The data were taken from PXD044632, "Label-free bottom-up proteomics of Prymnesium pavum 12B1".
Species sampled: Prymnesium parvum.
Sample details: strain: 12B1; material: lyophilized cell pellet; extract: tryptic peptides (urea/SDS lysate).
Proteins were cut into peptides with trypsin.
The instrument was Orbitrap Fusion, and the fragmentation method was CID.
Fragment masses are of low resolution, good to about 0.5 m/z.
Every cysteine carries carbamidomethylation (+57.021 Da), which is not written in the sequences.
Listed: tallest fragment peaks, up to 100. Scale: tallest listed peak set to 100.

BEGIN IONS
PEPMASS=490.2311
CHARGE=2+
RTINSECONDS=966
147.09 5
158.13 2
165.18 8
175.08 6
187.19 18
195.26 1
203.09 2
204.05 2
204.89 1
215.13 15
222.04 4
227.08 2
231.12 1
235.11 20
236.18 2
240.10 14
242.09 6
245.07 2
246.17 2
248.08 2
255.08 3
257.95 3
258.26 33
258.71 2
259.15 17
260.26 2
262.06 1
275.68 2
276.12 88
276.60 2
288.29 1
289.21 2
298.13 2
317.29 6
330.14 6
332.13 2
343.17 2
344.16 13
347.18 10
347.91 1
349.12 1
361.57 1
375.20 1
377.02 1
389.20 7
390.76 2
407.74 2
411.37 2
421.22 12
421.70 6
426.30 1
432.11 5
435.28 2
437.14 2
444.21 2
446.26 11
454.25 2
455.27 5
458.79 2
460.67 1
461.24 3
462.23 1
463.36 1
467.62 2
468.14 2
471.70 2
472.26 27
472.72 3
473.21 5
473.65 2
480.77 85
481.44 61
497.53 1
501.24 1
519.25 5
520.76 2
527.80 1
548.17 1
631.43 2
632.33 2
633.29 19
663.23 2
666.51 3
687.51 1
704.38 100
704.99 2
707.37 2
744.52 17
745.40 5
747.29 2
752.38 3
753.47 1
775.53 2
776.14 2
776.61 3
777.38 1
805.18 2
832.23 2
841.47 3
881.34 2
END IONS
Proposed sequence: FQANSDAAR
P(correct): 0.99
Runners-up: n/a
Elemental formula: C40H62N14O15; Mass error: -4.3 ppm; Matched intensity: 47%; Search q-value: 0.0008; Protein: Vacuolar protein sorting-associated protein 45 (AB1Y20_012903, A0AB34IJQ6); Location: 310-318; Taxon: Prymnesium parvum; Observed mass: 978.448 Da
Matched peaks: 175.08 = y1; 519.25 = y5; 633.29 = y6; 704.38 = y7; 276.12 = b2; 347.18 = b3; 461.24 = b4; 663.23 = b6; 258.26 = b2-H2O; 330.14 = b3-NH3; 248.08 = a2; 480.77 = precursor-H2O 2+; 462.23 = b4 isotope